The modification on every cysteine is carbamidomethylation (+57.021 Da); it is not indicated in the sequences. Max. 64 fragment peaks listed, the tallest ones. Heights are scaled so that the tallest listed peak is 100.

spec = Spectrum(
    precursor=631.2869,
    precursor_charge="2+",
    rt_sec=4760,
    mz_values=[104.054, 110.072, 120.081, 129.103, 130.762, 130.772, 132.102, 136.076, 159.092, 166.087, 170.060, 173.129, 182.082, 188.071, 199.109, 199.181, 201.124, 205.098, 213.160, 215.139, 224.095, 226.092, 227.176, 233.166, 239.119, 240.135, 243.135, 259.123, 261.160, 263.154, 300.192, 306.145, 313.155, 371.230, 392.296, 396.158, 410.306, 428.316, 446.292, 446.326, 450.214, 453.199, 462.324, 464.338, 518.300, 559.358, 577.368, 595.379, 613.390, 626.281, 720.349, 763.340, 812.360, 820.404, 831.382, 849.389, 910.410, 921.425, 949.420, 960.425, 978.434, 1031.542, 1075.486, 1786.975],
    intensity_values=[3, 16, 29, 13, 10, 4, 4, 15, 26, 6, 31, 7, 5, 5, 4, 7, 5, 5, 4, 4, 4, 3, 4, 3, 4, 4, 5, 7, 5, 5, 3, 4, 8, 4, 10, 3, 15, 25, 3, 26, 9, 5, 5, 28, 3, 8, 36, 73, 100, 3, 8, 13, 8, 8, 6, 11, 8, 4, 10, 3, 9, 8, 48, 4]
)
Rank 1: WPEEGNVHFF (confidence 99%)
Molecular formula: C61H76N14O16
Protein: Dynein axonemal assembly factor 9 (DNAAF9, Q5TEA3)
Location: 556-565
Order not shown by the fragments: G5-V7
Peaks accounted for:
m/z 1075.486: y_9
m/z 120.081: F immonium
m/z 159.092: W immonium
m/z 110.072: H immonium
m/z 849.389: y_7
m/z 949.420: b_8
m/z 978.434: y_8
m/z 450.214: y_3
m/z 812.360: b_7
m/z 720.349: y_6
m/z 313.155: y_2
m/z 166.087: y_1
m/z 831.382: y_7-H2O
m/z 921.425: a_8
m/z 626.281: int PEEGNV
m/z 960.425: y_8-H2O

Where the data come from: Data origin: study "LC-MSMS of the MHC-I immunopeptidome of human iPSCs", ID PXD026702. The sample material stems from Homo sapiens. The workflow contained no protease digestion step. Which instrument? Q Exactive HF.